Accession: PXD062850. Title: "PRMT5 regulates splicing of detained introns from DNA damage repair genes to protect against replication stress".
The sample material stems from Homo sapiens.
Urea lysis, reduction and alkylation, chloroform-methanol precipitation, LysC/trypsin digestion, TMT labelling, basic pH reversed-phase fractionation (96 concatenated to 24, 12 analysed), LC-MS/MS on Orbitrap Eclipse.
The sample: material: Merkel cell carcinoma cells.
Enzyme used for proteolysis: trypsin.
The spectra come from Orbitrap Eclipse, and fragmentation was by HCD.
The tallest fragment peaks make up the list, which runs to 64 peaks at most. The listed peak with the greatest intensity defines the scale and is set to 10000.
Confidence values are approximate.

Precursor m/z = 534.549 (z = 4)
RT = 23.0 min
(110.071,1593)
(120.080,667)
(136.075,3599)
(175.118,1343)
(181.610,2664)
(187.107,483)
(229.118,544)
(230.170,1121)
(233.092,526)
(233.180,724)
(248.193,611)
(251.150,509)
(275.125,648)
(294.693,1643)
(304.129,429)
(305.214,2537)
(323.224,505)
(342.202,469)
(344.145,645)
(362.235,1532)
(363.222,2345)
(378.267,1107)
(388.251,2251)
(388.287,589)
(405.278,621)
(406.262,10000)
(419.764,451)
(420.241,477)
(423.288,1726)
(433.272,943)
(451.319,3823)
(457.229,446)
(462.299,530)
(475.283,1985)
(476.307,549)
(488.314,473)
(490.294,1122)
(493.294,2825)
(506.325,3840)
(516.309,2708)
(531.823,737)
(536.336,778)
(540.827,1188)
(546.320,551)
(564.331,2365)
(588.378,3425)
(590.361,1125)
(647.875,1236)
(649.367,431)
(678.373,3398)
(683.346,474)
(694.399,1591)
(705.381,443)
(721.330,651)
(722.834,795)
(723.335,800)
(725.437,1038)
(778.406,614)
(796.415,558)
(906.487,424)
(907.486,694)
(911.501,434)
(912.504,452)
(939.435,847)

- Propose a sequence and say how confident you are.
  - (tmtpro)-TSANYDVELLHHK(tmtpro): confident

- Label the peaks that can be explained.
  imm H 110.071, imm Y 136.075, internal VE 229.118, internal LH 251.150, internal HH 275.125, y2 2+ 294.693, tag ion 305.214, internal VEL 342.202, internal DVE 344.145, y3 2+ 363.222, a1 378.267, b1 406.262, y4 2+ 419.764, y1 451.319, internal DVEL 457.229, b2-H2O 475.283, y5 2+ 476.307, b2 493.294, y6-H2O 2+ 531.823, a3 536.336, y6 2+ 540.827, b3-H2O 546.320, b3 564.331, y2 588.378, y7 2+ 590.361, y8 2+ 647.875, b4 678.373, y3 725.437, b6-NH3 939.435

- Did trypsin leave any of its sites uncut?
  Zero missed sites.

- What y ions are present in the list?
  y1, y2, y3, y4, y5, y6, y7 and y8.

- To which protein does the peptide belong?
  Integrator complex subunit 13 (INTS13, Q9NVM9), residues 275 to 287.

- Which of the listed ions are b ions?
  b1, b2, b3 and b4.